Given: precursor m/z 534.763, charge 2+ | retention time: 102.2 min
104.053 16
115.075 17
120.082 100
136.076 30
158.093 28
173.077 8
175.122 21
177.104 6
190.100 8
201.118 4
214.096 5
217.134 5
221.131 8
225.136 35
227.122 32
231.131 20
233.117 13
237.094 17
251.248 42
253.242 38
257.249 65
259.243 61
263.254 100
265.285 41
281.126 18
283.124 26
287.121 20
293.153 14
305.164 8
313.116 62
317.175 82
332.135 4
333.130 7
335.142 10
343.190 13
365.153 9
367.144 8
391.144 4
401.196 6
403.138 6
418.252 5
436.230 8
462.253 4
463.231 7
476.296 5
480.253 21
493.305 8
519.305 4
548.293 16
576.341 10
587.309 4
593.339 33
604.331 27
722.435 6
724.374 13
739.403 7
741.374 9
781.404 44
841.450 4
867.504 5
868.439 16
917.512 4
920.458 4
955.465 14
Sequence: [+42.0106]-ASSGMLGTFR [very high]
Mods: acetylation on the N-terminus; Molecular formula: C45H73N13O15S; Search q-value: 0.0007; Neutral mass: 1067.511 Da
Ions assigned: 104.053: immonium M, 120.082: immonium F, 158.093: y1-NH3, 175.122: y1, 305.164: y2-NH3, 462.253: y4-H2O, 463.231: y4-NH3, 480.253: y4, 593.339: y5, 724.374: y6, 781.404: y7, 868.439: y8, 955.465: y9

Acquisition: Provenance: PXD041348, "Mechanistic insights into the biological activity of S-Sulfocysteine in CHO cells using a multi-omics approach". The sample analysed here came from Cricetulus griseus. Sample conditions: run type: fraction series; strain: CHO-K1 GS; material: cells; extract: tryptic peptides, high pH reversed-phase fraction; fraction: fraction 2. The protease used was trypsin. Instrument | timsTOF Pro.